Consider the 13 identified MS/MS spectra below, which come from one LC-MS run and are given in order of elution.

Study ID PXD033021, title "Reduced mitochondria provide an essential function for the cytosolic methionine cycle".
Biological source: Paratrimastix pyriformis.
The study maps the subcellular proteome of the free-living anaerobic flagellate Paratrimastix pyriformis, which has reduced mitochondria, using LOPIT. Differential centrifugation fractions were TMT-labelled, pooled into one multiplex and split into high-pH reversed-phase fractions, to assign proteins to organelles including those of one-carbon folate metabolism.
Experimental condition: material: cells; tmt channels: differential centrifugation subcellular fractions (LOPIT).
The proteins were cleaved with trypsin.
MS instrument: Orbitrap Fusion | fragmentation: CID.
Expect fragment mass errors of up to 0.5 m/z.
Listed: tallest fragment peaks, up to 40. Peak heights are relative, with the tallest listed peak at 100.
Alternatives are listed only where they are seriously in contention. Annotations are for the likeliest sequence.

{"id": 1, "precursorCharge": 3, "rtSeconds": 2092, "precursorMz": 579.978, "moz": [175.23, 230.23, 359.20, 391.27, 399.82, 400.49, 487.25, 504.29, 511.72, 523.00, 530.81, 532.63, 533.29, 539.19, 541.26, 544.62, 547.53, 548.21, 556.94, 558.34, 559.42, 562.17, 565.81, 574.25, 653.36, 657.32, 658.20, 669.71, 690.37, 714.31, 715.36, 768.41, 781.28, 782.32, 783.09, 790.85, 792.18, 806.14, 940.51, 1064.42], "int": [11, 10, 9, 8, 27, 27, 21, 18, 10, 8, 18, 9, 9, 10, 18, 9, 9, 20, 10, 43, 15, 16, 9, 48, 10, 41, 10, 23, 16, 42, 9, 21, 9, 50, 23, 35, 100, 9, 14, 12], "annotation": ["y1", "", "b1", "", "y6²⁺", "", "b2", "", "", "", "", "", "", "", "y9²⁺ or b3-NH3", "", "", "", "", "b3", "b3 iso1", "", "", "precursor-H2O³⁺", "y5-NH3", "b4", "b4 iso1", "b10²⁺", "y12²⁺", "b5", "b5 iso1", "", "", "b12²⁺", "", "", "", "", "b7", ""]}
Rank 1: [+229.1629]-EQAVGPEQNRPQR 99%
Stretches of unproven order: P6-E7, Q8-R10, P11-Q12

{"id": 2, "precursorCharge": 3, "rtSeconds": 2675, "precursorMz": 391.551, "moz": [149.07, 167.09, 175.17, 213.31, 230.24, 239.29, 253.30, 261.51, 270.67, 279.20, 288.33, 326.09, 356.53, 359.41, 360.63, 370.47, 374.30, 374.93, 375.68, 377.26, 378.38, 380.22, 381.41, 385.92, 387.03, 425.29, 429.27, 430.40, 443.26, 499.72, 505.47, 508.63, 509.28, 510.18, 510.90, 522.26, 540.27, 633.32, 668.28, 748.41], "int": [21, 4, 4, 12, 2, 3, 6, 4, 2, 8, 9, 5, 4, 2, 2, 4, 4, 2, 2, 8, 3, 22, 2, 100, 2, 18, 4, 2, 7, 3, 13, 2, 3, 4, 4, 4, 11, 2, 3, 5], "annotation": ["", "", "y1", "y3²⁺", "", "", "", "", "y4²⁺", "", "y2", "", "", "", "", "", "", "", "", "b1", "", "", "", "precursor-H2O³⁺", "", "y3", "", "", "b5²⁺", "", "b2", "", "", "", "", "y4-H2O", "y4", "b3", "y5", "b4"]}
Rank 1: [+229.1629]-FQQDHLR 99%
Stretches of unproven order: none

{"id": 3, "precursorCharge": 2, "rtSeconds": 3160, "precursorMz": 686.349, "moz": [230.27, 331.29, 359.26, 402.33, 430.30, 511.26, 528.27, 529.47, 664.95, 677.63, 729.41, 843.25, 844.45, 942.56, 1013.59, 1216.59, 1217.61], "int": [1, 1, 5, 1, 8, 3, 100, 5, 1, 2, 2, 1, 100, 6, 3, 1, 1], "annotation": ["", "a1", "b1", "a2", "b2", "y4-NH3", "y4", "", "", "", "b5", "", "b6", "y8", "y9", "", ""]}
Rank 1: [+229.1629]-EAPAMDPQQR 90%
Stretches of unproven order: P3-M5, P7-R10

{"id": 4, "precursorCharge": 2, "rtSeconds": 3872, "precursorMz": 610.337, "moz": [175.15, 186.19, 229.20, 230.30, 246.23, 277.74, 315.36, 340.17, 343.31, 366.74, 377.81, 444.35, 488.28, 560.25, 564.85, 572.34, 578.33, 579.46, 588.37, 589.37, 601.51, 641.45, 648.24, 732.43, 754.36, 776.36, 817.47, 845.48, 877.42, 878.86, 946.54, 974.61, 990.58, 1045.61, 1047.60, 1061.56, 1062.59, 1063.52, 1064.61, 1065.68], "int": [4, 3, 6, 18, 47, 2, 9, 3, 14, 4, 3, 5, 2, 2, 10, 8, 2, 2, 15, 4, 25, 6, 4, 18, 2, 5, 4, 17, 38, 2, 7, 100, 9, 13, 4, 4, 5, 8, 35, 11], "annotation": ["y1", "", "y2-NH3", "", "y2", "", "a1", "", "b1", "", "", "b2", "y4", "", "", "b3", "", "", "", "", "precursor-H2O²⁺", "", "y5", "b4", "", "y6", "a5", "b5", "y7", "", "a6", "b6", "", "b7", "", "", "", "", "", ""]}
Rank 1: [+229.1629]-ITQC[+57.0215]IEAR 99%
Stretches of unproven order: none

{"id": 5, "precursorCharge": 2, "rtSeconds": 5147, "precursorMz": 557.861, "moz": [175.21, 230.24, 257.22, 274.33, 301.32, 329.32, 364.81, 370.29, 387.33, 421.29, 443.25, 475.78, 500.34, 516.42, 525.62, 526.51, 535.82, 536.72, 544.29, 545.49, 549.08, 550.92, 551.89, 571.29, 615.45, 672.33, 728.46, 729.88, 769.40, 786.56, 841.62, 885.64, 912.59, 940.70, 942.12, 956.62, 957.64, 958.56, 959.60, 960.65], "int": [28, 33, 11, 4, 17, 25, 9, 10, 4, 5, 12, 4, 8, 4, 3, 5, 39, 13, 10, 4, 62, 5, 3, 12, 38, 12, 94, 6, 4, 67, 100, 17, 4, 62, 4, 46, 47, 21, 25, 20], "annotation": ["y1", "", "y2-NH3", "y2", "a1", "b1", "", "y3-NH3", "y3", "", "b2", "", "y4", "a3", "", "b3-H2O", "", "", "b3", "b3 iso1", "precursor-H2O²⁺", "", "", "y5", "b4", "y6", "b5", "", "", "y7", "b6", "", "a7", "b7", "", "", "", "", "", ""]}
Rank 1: [+229.1629]-VNTALLVR 99%
Stretches of unproven order: none

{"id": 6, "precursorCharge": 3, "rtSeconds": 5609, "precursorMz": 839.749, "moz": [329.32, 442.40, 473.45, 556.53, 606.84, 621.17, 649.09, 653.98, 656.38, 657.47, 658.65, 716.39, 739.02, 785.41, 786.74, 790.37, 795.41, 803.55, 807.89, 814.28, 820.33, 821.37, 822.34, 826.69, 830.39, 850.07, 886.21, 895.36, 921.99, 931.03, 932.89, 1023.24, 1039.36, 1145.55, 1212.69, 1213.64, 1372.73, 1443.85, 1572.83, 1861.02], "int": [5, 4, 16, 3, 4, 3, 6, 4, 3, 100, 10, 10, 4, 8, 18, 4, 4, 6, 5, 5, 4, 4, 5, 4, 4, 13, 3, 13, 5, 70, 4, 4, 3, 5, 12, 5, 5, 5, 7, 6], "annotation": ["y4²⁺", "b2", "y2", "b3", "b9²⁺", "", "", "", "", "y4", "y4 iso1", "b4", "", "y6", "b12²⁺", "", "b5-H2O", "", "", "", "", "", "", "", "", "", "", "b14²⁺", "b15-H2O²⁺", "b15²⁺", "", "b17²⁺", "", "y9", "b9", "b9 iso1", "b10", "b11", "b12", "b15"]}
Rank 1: [+229.1629]-LVNC[+57.0215]PGNDIC[+57.0215]AEC[+57.0215]GAPSPK[+229.1629] 99%
Stretches of unproven order: L1-V2, P5-I9, P16-S17, P18-K19

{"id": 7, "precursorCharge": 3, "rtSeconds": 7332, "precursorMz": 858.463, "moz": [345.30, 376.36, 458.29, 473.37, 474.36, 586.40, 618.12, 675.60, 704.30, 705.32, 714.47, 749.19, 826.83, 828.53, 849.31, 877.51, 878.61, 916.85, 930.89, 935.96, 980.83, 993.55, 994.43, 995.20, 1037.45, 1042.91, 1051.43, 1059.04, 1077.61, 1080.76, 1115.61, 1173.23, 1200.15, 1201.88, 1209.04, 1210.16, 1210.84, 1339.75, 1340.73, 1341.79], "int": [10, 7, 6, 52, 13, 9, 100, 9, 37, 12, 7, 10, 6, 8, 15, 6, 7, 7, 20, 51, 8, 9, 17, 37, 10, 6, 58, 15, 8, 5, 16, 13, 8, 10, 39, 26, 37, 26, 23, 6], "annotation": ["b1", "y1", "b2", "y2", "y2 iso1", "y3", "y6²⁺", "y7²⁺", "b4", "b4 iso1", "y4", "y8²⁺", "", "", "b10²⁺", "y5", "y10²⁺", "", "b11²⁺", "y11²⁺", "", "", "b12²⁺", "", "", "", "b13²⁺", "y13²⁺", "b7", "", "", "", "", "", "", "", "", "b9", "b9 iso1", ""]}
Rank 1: [+229.1629]-DIMDNC[+57.0215]VFDK[+229.1629]YQLPK[+229.1629] 99%
Stretches of unproven order: M3-D4, C6-V7

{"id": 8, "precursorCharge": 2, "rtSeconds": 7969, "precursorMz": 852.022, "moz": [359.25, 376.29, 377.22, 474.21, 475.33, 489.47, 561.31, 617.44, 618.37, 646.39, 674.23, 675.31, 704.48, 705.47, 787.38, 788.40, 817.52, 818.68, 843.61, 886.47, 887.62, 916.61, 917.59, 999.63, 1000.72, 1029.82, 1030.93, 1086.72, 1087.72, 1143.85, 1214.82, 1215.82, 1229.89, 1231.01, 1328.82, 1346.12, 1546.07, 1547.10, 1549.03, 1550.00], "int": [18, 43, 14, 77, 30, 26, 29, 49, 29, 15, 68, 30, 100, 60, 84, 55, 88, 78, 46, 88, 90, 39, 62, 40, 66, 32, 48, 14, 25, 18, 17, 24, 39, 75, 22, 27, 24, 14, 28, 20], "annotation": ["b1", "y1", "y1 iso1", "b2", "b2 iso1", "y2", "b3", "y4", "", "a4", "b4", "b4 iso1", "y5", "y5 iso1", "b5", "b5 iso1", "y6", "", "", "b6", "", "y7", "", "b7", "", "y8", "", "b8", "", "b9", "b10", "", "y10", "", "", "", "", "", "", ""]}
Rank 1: [+229.1629]-EDSLLVISGALK[+229.1629] 99%
Stretches of unproven order: none

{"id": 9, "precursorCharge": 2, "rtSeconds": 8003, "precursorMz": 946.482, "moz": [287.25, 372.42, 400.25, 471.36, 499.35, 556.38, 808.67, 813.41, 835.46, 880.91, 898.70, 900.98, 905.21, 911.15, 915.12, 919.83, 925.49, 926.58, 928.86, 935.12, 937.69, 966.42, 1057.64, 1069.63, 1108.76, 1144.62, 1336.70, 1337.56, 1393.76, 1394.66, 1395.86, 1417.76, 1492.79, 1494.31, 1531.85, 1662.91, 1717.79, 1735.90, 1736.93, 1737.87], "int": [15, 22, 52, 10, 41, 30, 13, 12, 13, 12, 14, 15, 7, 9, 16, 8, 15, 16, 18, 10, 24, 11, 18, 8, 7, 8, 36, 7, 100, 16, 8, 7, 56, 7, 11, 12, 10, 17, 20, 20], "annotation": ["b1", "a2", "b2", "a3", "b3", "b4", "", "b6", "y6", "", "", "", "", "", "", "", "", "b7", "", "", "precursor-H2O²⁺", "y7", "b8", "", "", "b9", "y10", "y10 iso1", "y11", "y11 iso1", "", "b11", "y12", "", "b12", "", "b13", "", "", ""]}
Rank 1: [+229.1629]-GIVGPC[+57.0215]IMSC[+57.0215]LNWR 99%
Stretches of unproven order: P5-C6, C10-L11

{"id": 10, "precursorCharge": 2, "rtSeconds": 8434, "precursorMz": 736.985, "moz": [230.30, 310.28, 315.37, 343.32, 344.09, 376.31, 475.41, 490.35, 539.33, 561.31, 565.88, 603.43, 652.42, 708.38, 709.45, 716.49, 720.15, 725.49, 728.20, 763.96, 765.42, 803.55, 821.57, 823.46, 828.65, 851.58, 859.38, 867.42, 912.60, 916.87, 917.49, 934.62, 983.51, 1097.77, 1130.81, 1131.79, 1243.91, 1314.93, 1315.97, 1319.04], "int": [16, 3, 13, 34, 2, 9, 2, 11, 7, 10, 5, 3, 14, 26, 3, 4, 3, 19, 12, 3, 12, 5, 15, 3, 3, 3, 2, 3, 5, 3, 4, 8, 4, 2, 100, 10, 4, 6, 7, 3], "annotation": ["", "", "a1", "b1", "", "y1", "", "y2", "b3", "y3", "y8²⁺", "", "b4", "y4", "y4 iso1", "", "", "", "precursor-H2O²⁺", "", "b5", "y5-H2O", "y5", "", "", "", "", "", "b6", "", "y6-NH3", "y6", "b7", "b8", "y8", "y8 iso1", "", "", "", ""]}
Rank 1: [+229.1629]-LPVLIFANK[+229.1629] 99%
Stretches of unproven order: P2-V3

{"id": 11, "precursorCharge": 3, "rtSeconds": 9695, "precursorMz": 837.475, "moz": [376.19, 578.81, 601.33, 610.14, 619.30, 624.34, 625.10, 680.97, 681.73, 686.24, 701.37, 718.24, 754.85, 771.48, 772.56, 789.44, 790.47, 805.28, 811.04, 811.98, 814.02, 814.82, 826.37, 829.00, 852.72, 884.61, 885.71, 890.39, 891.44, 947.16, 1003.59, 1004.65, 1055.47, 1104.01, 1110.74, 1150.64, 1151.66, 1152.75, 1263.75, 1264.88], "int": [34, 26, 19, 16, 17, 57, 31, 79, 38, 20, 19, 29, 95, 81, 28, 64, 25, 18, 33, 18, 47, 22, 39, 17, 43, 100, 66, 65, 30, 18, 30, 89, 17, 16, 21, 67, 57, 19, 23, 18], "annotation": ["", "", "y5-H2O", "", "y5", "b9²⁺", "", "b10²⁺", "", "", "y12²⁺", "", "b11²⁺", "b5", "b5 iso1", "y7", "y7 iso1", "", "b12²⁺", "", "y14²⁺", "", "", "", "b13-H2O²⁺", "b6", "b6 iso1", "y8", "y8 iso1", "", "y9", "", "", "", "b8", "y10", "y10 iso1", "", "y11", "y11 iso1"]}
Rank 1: [+229.1629]-SEVLLIPEHLFLTGLTDEVR 90%
Stretches of unproven order: S1-L5, P7-E8, G14-L15, T16-R20

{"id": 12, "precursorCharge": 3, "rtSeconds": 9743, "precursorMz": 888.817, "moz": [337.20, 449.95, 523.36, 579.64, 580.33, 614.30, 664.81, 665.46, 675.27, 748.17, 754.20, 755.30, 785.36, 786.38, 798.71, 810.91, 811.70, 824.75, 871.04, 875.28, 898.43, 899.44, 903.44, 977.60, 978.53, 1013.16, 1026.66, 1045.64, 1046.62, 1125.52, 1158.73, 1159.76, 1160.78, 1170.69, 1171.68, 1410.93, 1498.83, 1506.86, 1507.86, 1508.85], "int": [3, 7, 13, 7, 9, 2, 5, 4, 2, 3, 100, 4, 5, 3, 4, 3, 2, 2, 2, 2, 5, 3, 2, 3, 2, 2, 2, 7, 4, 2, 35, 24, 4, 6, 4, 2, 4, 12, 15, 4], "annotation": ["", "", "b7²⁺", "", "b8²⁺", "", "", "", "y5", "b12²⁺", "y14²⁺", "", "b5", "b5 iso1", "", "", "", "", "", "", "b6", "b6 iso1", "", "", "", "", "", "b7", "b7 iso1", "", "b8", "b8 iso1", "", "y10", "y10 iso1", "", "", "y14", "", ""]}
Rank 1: [+229.1629]-AQIDQLFIPPAAPEGLVAQWDR 90%
Stretches of unproven order: A1-Q5, P9-A12, P13-V17, A18-R22

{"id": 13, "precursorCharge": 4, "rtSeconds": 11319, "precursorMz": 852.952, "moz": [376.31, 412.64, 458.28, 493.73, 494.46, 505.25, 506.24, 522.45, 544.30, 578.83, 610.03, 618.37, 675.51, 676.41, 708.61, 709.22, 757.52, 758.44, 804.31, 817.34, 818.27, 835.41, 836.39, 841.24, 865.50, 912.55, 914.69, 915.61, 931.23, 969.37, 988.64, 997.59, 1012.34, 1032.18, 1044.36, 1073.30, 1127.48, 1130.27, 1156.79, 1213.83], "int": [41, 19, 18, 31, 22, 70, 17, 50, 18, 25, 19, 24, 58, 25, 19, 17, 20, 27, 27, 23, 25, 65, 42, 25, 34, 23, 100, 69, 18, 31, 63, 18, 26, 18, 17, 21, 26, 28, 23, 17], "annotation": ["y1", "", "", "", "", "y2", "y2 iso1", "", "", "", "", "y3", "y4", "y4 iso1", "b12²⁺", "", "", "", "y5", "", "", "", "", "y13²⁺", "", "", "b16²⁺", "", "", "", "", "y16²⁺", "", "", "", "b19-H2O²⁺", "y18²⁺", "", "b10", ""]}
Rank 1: [+229.1629]-VANAAC[+57.0215]VAGIQMVDVVFSTLDDVEGLEK[+229.1629] 90%
Stretches of unproven order: V1-I10, Q11-M12, V13-V15, F17-V23